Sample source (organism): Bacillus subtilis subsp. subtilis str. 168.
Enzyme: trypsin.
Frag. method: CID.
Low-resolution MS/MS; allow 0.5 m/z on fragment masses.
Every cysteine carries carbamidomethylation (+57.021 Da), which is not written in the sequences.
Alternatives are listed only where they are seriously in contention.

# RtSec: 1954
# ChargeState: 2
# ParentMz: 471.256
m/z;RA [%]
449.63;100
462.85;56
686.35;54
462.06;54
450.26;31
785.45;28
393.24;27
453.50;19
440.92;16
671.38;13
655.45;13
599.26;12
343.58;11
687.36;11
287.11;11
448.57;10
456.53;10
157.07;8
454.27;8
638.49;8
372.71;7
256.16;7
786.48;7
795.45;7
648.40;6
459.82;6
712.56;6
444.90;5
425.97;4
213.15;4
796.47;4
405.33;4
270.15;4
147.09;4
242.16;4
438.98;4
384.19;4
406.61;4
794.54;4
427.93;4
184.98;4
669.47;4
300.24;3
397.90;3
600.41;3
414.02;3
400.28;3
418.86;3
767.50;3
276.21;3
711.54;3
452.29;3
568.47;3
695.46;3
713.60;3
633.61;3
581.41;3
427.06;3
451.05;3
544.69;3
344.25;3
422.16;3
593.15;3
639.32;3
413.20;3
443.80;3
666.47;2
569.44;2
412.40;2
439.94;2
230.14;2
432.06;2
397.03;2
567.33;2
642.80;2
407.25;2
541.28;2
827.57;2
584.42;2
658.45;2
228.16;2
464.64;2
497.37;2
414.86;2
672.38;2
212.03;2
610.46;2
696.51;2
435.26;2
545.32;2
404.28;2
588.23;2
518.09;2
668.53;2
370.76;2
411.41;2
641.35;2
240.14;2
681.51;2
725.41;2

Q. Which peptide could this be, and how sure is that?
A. (carb)-IVSHSVEK (confidence 0.85)

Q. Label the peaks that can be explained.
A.
* 147.09 = y1
* 157.07 = b1
* 228.16 = a2
* 256.16 = b2
* 276.21 = y2
* 343.58 = y6^2
* 393.24 = y7^2
* 567.33 = b5
* 599.26 = y5
* 600.41 = y5 13C
* 648.40 = b6-18
* 686.35 = y6
* 687.36 = y6 13C
* 785.45 = y7
* 786.48 = y7 13C
* 795.45 = b7
* 796.47 = b7 13C

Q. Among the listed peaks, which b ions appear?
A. b1, b2, b5 and b7.

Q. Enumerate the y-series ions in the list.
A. y1, y2, y5, y6 and y7.

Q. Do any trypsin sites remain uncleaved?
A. None.

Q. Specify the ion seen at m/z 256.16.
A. m/z 256.16 corresponds to b2, i.e. the first 2 residues (IV), charge 1+.